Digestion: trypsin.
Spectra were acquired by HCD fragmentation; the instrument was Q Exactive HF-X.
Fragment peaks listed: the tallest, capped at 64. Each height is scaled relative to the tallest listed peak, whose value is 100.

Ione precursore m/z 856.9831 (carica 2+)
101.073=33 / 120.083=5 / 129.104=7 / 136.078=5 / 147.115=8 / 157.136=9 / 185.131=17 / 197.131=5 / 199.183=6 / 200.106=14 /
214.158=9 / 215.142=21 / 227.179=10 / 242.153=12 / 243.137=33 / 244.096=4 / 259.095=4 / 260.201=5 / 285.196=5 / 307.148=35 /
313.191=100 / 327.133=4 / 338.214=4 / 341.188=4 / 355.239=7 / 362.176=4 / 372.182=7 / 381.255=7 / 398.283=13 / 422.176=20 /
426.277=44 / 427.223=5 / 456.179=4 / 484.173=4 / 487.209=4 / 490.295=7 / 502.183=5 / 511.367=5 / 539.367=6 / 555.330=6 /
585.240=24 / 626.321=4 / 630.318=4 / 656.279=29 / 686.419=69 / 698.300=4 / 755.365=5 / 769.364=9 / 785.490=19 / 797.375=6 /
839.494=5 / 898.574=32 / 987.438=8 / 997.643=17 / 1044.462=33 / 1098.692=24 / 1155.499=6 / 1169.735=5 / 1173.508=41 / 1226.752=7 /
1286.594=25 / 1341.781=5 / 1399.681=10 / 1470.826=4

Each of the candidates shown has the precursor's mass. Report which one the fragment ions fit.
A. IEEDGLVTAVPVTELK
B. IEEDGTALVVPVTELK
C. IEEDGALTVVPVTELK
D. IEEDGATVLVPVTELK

Option D: IEEDGATVLVPVTELK.

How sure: 99%
Assigned peaks:
686.42: y6
243.14: b2
898.57: y8
1098.69: y10
215.14: a2
785.49: y7
997.64: y9
147.12: y1
490.30: y4
1226.75: y12
372.18: b3
129.10: y1-H2O
797.38: b8-H2O
1341.78: y13
427.22: internal-PVTE
1169.74: y11
260.20: y2
1470.83: y14
244.10: internal-DGA
487.21: b4
Probable co-eluting peptide: IAQLIEGMSIAYDC(cam)K (2+), giving b2 185.13, y2 307.15, b3 313.19, y3 422.18, b4 426.28, b5 539.37, y4 585.24, y5 656.28, y6 769.36, y8 987.44, y9 1044.46, y10 1173.51, y11 1286.59, y12 1399.68